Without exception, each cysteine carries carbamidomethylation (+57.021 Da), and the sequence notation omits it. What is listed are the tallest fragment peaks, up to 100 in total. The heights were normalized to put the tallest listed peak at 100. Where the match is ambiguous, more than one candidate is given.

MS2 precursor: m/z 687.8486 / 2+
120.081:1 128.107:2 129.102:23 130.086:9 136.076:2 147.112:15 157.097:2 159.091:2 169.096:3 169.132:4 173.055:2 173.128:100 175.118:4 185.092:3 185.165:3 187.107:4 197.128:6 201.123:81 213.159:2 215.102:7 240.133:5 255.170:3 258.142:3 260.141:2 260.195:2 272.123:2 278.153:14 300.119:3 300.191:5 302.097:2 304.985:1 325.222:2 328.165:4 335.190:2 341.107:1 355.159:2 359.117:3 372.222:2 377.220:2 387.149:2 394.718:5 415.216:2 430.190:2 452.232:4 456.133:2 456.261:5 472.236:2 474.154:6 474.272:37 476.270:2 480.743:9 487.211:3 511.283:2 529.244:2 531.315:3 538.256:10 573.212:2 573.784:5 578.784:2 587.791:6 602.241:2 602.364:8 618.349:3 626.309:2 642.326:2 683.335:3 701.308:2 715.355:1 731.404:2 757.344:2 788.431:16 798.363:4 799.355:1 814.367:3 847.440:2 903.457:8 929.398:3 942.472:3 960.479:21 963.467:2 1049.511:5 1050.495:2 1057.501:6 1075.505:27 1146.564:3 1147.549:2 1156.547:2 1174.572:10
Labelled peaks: 129.10 is y1-H2O | 130.09 is y1-NH3 | 147.11 is y1 | 169.13 is int. PV-CO | 173.06 is int. DG | 173.13 is a2 | 185.17 is int. LV-CO | 187.11 is int. VD-CO | 197.13 is int. PV | 201.12 is b2 | 213.16 is int. LV | 215.10 is int. VD | 240.13 is int. EK-H2O | 258.14 is int. EK | 260.14 is y2-H2O | 272.12 is int. VDG | 278.15 is y2 | 300.19 is b3 | 302.10 is int. N[Deamidated]GE | 325.22 is int. KPV | 328.17 is int. PVM | 359.12 is int. GN[Deamidated]GE | 377.22 is y3 | 387.15 is int. VDGN[Deamidated] | 394.72 is y7^2+ | 415.22 is b4 | 430.19 is int. N[Deamidated]GEK | 452.23 is y8^2+ | 456.26 is y4-H2O | 472.24 is b5 | 474.27 is y4 | 480.74 is y9^2+ | 538.26 is y10^2+ | 578.78 is y11-H2O^2+ | 587.79 is y11^2+ | 602.36 is y5 | 731.40 is y6 | 788.43 is y7 | 903.46 is y8 | 942.47 is y9-H2O | 960.48 is y9 | 1057.50 is y10-H2O | 1075.51 is y10 | 1174.57 is y11
Interpretation: SLVDGN[Deamidated]GEKPVMK 0.99
Elemental formula: C58H99N15O21S
Error: -2.5 ppm
Intensity explained: 82%
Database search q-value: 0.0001
Source protein: Lymphocyte-specific helicase (Hells, Q60848)
Protein positions: 98-110
Protein's organism: Mus musculus
Observed mass: 1373.683 Da
Order not fixed by the main ion series: S1-L2

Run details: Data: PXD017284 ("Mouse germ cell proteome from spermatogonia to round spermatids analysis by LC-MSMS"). Sample source (organism): Mus musculus. Proteomic profiling of mouse male germ cells isolated at nine sub-stages of spermatogenesis, from spermatogonia through meiosis to round spermatids. Each sample's peptides were split into five high-pH fractions and each fraction was analysed three times. Recorded for this sample: material: male germ cells; fraction: fraction 1. Digest: trypsin. Instrument used: Q Exactive HF. Fragmentation used: HCD.